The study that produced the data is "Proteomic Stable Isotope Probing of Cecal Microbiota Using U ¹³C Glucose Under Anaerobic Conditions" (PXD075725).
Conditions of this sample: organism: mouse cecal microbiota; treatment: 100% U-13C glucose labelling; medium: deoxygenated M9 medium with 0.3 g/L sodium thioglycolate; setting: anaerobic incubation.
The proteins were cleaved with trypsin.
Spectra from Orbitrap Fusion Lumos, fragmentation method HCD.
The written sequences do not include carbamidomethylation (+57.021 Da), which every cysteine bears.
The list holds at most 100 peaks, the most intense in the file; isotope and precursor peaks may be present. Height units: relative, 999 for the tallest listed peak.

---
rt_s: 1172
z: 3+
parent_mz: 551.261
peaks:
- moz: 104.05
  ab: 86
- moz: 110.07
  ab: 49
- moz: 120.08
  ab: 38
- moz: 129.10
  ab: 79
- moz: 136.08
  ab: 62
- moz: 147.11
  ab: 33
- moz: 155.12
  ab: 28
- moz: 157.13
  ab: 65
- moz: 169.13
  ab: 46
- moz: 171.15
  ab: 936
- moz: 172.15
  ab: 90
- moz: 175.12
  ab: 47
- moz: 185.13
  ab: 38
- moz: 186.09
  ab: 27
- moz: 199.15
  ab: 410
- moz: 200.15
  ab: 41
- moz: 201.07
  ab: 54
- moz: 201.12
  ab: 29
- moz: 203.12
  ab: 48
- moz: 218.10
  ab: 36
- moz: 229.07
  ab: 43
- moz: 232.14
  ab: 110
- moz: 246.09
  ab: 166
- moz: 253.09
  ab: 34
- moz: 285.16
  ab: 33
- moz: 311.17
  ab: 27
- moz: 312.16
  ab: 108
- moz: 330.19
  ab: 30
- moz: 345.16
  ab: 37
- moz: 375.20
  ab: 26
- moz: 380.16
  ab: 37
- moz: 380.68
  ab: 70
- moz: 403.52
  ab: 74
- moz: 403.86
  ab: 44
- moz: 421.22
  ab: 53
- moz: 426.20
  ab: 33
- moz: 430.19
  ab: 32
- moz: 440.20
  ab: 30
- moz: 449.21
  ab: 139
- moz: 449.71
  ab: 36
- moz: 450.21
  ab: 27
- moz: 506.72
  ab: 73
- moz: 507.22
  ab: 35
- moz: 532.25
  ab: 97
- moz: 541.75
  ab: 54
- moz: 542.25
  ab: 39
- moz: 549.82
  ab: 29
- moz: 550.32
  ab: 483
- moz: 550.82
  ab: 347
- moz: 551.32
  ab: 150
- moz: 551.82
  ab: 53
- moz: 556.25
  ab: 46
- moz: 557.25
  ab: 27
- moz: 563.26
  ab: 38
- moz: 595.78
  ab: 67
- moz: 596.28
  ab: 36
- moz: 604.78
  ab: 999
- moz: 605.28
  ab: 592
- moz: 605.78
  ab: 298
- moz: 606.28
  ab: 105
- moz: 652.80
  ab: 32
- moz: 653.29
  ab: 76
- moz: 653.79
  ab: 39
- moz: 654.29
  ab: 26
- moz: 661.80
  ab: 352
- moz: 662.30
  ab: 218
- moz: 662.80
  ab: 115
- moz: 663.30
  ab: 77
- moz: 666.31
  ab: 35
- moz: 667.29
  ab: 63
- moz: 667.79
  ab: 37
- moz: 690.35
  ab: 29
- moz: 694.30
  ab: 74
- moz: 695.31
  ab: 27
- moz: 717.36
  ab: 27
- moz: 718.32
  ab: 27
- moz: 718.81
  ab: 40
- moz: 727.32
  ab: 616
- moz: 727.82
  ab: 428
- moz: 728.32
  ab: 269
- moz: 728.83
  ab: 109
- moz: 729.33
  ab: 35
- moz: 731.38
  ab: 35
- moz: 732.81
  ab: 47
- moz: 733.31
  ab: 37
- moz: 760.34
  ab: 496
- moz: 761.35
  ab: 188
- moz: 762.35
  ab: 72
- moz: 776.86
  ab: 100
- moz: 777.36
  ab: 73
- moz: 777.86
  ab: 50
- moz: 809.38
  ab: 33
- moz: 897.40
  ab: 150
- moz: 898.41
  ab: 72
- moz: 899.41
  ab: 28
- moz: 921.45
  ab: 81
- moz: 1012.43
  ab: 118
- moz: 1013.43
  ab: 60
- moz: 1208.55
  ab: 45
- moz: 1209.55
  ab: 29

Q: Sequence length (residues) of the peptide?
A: Number of residues: 16.

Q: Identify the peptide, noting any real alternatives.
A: VVMNPVDHPMGGGEGR 99%

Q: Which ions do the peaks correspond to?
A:
m/z 104.05: immonium M
m/z 110.07: immonium H
m/z 171.15: a2
m/z 172.15: a2 iso1
m/z 175.12: y1
m/z 199.15: b2
m/z 200.15: b2 iso1
m/z 218.10: MN-CO internal
m/z 232.14: y2
m/z 246.09: MN internal
m/z 253.09: DH internal
m/z 311.17: NPV internal
m/z 312.16: PVD internal
m/z 330.19: b3
m/z 345.16: VMN internal
m/z 380.68: y8++
m/z 426.20: NPVD internal
m/z 440.20: y9-H2O++
m/z 506.72: y10++
m/z 507.22: y10++ iso1
m/z 532.25: y6
m/z 556.25: y11++
m/z 595.78: y12-H2O++
m/z 596.28: y12-H2O++ iso1
m/z 604.78: y12++
m/z 605.28: y12++ iso1
m/z 605.78: y12++ iso2
m/z 606.28: y12++ iso3
m/z 652.80: y13-H2O++
m/z 653.29: y13-NH3++
m/z 653.79: y13-NH3++ iso1
m/z 654.29: y13-NH3++ iso2
m/z 661.80: y13++
m/z 662.30: y13++ iso1
m/z 662.80: y13++ iso2
m/z 663.30: y7
m/z 718.32: y14-H2O++
m/z 718.81: y14-NH3++
m/z 727.32: y14++
m/z 727.82: y14++ iso1
m/z 728.32: y14++ iso2
m/z 728.83: y14++ iso3
m/z 760.34: y8
m/z 761.35: y8 iso1
m/z 762.35: y8 iso2
m/z 776.86: y15++
m/z 777.36: y15++ iso1
m/z 777.86: y15++ iso2
m/z 897.40: y9
m/z 898.41: y9 iso1
m/z 899.41: y9 iso2
m/z 1012.43: y10
m/z 1013.43: y10 iso1
m/z 1208.55: y12
m/z 1209.55: y12 iso1

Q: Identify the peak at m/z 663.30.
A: You are looking at y7 at m/z 663.30, which corresponds to the last 7 residues (MGGGEGR), charge 1+.

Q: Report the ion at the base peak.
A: The signal at m/z 604.78 is annotated y12++: the last 12 residues (PVDHPMGGGEGR), charge 2+.

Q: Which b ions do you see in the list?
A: b2 and b3.